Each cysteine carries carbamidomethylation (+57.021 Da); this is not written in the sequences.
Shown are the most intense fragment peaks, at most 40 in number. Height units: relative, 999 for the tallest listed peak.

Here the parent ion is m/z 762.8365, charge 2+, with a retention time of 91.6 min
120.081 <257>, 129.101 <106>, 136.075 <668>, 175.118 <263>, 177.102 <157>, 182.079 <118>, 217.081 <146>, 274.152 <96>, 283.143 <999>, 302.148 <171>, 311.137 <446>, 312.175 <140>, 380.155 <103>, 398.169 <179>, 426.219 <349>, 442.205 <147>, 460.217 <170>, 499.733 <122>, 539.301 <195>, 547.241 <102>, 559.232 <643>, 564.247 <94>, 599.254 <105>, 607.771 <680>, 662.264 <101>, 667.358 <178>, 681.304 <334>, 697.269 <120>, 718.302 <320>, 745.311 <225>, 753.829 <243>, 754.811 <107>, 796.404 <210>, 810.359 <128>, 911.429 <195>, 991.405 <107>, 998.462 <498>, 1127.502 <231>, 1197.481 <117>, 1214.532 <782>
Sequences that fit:
1. YFSESDEQINHR (0.99)
Calculated monoisotopic mass: 1523.6641 Da | Matched intensity: 71% | Bonds covered: 11 of 11 | Order not fixed by the main ion series: none
Matched peaks:
283.143	a2+
1214.532	y10+
607.771	y10++
136.075	imm Y
998.462	y8+
311.137	b2+
426.219	y3+
681.304	y11++
175.118	y1+
120.081	imm F
753.829	p-H2O++
1127.502	y9+
796.404	y6+
911.429	y7+
539.301	y4+
398.169	b3+
667.358	y5+
217.081	int(SE)
312.175	y2+
499.733	y8++
599.254	y10-NH3++
380.155	b3-H2O+

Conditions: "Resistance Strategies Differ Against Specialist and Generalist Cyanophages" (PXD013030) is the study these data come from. Conditions of this sample: organism: Synechococcus; treatment: cyanophage infection. The protease used was trypsin. Fragmentation by HCD; spectra measured on Q Exactive.